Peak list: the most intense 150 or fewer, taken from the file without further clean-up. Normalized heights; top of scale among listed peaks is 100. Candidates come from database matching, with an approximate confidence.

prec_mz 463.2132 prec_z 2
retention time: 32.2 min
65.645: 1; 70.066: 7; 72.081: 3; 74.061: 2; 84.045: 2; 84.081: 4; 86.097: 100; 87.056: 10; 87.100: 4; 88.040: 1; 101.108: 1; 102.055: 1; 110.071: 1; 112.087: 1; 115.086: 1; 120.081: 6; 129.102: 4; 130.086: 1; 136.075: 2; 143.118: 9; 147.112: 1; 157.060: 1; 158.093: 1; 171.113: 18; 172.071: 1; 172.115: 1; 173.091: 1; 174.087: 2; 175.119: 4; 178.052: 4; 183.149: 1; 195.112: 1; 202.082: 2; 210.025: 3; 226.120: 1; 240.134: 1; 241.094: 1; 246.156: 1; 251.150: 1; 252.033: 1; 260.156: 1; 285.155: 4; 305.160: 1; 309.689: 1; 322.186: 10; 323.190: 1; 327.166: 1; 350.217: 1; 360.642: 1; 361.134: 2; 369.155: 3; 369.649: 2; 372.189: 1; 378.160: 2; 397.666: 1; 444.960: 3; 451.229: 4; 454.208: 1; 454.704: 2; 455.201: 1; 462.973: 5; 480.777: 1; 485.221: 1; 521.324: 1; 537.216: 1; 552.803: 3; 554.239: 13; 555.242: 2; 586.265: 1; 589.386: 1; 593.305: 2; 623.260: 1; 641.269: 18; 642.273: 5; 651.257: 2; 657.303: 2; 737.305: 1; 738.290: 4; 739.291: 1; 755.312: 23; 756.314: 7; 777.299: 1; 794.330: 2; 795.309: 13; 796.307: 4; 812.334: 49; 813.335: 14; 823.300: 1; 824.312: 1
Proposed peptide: LGNSCEFR (confident)
PTMs: none
Chemical formula: C38H60N12O13S
Monoisotopic mass: 924.4124 Da
Precursor error: -0.5 ppm
Explained intensity: 84%
Bond coverage: 7 of 7
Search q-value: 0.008
Source protein: Double-stranded RNA-specific adenosine deaminase (ADAR, P55265)
Position in protein: 626-633
Identified fragments: y_1 (175.119) | y_2 (322.186) | y_3 (451.229) | y_4 (554.239) | y_5 (641.269) | y_6 (755.312) | y_6++ (378.160) | y_7 (812.334) | b_2 (171.113) | b_3 (285.155) | b_4 (372.189) | y_1-NH3 (158.093) | y_2-NH3 (305.160) | y_4-NH3 (537.216) | y_5-H2O (623.260) | y_6-H2O (737.305) | y_6-NH3 (738.290) | y_6-H2O++ (369.155) | y_6-NH3++ (369.649) | y_7-H2O (794.330) | y_7-NH3 (795.309) | y_7-H2O++ (397.666) | a_2 (143.118) | prec-H2O++ (454.208) | prec-NH3++ (454.704) | internal GN (172.071) | internal NS-CO (174.087) | internal NS (202.082) | imm. E-H2O (84.045) | imm. L/I (86.097) | imm. N (87.056) | imm. E (102.055) | imm. R-NH3 (112.087) | imm. F (120.081) | imm. L/I 13C (87.100) | b_2 13C (172.115) | y_2 13C (323.190) | y_4 13C (555.242) | y_5 13C (642.273) | y_6-NH3 13C (739.291) | y_6 13C (756.314) | y_7-NH3 13C (796.307) | y_7 13C (813.335)

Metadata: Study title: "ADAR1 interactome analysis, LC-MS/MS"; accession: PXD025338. Organism(s): Homo sapiens. Sample details: strain: HEK-293T; material: cells. Digestion: trypsin. Instrument: Q Exactive; fragmentation: HCD.